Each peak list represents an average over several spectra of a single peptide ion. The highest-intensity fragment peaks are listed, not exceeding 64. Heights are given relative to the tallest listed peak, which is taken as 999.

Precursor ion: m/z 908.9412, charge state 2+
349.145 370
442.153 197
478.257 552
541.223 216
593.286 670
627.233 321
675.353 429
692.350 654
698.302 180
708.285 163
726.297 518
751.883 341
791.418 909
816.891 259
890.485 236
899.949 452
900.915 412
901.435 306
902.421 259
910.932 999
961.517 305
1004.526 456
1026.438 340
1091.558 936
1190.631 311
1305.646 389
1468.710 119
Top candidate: GQYYDVSNVVVDPYAK
Assignment confidence: 0.99
PTMs: none
Explained intensity: 67%
Source protein: Isoamylase SU1, chloroplastic (SU1, O22637)
Protein positions: 168-183
Stretches of unproven order: G1-Y3, P13-K16
Interpreted peaks: b3 (349.145) | int YYD (442.153) | y4 (478.257) | int YYDV (541.223) | y5 (593.286) | b5 (627.233) | y6 (692.350) | a6 (698.302) | b6-H2O (708.285) | b6 (726.297) | y7 (791.418) | y8 (890.485) | y9 (1004.526) | b9 (1026.438) | y10 (1091.558) | y11 (1190.631) | y12 (1305.646) | y13 (1468.710)

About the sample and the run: The sample material stems from Zea mays. How were the ions fragmented? By CID.